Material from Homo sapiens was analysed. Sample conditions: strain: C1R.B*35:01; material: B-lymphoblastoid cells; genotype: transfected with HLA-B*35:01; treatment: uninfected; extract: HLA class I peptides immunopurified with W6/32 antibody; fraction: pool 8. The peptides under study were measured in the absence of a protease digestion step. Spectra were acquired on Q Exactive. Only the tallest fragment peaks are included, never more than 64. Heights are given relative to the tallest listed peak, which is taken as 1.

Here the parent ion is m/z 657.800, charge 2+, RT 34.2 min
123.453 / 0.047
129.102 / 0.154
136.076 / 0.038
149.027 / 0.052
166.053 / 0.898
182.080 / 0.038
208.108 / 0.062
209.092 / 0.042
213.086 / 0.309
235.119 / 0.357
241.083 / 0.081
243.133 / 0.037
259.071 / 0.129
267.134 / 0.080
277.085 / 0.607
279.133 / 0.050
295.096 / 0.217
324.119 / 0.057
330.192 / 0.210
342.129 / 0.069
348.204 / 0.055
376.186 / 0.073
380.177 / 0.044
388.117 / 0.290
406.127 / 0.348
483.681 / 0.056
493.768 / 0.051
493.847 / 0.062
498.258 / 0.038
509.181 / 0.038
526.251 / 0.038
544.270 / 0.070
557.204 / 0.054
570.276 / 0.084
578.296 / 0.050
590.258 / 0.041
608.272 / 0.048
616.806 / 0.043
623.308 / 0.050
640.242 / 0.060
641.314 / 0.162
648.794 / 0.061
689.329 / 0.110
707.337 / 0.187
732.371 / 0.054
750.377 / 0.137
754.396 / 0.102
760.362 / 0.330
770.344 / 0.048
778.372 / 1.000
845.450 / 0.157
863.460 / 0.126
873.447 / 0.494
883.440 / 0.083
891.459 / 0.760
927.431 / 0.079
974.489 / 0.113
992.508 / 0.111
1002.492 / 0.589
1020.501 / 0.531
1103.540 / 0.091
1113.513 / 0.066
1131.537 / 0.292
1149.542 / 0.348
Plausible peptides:
1. HPLTEEAIEEM(+15.99)	0.99
Modified residues: oxidation on M11 | Share of listed intensity explained: 73% | Backbone bonds with an ion: 8 of 10 | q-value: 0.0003 | Order not shown by the fragments: H1-P2, T4-E5
Fragment annotation: 166.053: y1 | 235.119: b2 | 243.133: internal-IE | 277.085: y2-H2O | 295.096: y2 | 330.192: b3-H2O | 348.204: b3 | 406.127: y3-H2O | 570.276: internal-PLTEE | 578.296: b5 | 641.314: internal-PLTEEA | 648.794: p-H2O++ | 689.329: b6-H2O | 707.337: b6 | 750.377: a7 | 760.362: b7-H2O | 778.372: b7 | 863.460: a8 | 873.447: b8-H2O | 891.459: b8 | 992.508: a9 | 1002.492: b9-H2O | 1020.501: b9 | 1131.537: b10-H2O | 1149.542: b10